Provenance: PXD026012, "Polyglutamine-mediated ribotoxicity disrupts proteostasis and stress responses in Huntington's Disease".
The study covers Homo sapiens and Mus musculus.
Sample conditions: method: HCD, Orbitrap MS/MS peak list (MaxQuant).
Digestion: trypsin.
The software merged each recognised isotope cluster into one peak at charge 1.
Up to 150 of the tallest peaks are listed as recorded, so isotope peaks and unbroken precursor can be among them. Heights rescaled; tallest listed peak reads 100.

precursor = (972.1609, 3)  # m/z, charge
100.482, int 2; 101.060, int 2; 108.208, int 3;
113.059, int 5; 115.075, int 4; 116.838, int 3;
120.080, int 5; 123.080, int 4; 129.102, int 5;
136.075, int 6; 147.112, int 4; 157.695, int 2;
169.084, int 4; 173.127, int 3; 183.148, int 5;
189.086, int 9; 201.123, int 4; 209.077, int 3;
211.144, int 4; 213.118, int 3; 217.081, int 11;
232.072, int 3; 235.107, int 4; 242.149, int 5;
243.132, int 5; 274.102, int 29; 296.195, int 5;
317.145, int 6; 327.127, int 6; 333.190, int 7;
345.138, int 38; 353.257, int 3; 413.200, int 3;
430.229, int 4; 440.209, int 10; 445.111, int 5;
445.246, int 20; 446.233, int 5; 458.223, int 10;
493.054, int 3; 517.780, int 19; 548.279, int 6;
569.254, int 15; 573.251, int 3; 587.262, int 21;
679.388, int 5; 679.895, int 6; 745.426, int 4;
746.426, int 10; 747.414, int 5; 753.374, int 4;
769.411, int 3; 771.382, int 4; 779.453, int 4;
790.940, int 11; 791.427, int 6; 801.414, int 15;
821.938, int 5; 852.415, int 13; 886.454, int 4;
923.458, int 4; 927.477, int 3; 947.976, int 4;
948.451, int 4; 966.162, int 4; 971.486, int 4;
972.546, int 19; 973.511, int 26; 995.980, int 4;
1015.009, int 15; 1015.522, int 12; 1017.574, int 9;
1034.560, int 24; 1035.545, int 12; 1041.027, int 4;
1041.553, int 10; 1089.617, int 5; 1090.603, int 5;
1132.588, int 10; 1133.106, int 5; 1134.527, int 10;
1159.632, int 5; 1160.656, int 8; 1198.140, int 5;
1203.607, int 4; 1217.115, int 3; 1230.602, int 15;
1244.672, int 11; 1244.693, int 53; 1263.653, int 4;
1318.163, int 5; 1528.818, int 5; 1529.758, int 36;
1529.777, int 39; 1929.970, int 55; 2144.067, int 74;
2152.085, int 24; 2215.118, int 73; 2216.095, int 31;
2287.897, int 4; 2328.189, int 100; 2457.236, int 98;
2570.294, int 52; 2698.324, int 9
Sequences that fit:
1. SEGALELADVSAELPGLKWM(+15.99)PGVSQWK: 99%
Molecular formula: C131H204N32O41S
Theoretical neutral mass: 2913.4582 Da
Error: +0.9 ppm
Intensity explained: 56%
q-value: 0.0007
Organism: Mus musculus
Measured neutral mass: 2913.461 Da
Residues whose order the peaks leave open: S1-E2, D9-V10, S11-A12, P15-K18, P21-V23, S24-Q25
Matched peaks: 129.10 -> y1-H2O; 147.11 -> y1; 183.15 -> int. LP-CO; 189.09 -> a2; 211.14 -> int. LP; 217.08 -> b2; 242.15 -> int. GAL; 243.13 -> int. LE; 274.10 -> b3; 317.15 -> a4; 327.13 -> b4-H2O; 333.19 -> y2; 345.14 -> b4; 430.23 -> a5; 440.21 -> b5-H2O; 458.22 -> b5; 548.28 -> y4; 569.25 -> b6-H2O; 587.26 -> b6; 753.37 -> b8-H2O; 771.38 -> b8; 801.41 -> y7; 821.94 -> y14²⁺; 886.45 -> y15²⁺; 948.45 -> y8; 966.16 -> precursor-H2O³⁺; 1134.53 -> y9; 1529.78 -> y13; 1929.97 -> y17; 2144.07 -> y19; 2215.12 -> y20; 2328.19 -> y21; 2457.24 -> y22; 2570.29 -> y23